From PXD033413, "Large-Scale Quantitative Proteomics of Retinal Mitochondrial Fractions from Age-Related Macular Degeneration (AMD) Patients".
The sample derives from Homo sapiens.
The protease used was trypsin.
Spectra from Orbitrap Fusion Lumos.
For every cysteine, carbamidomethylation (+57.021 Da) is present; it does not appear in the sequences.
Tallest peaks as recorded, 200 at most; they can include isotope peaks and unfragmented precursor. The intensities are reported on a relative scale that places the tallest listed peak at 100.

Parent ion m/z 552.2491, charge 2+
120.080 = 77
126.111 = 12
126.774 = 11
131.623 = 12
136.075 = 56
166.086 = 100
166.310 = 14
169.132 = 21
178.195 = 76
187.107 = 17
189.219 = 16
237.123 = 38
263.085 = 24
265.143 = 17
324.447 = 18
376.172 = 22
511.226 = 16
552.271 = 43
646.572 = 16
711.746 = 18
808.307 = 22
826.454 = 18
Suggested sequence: MMLMSTATAF (likely, 75%)
Fragment assignments:
y1	166.086
y2	237.123
b2	263.085
b3	376.172
Imm-F	120.080